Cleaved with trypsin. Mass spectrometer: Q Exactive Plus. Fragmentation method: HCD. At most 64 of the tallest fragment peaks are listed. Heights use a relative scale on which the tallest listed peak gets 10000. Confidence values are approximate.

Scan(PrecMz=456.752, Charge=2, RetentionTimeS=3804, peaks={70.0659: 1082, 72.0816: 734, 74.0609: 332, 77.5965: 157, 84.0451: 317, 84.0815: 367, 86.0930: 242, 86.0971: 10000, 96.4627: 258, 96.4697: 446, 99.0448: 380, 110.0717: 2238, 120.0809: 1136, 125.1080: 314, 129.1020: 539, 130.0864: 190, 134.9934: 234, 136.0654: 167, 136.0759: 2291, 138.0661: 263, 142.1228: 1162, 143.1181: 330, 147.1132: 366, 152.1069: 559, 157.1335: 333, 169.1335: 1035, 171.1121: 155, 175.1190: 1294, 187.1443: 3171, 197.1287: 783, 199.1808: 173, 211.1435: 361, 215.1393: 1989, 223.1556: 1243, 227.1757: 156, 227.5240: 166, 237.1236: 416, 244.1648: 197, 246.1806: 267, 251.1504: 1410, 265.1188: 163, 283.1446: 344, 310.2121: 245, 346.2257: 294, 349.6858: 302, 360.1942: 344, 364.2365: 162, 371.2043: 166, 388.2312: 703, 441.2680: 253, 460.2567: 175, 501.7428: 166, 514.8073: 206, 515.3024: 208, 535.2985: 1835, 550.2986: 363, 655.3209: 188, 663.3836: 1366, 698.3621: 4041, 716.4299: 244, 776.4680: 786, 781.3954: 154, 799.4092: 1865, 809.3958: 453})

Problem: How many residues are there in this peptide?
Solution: The peptide is 7 residues long.

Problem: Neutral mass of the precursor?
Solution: 911.489 Da, calculated as (m/z − 1.00728) × 2.

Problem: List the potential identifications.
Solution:
1. LTYFNVR (confident)

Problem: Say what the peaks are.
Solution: 72.0816 [immonium V], 74.0609 [immonium T], 86.0971 [immonium L/I], 120.0809 [immonium F], 136.0759 [immonium Y], 175.1190 [y1], 187.1443 [a2], 197.1287 [b2-H2O], 215.1393 [b2], 237.1236 [TY-CO internal], 265.1188 [TY internal], 349.6858 [y5^2+], 360.1942 [b3-H2O], 371.2043 [y3-NH3], 388.2312 [y3], 535.2985 [y4], 698.3621 [y5], 781.3954 [y6-H2O], 799.4092 [y6]

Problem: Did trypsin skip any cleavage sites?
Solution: No missed sites.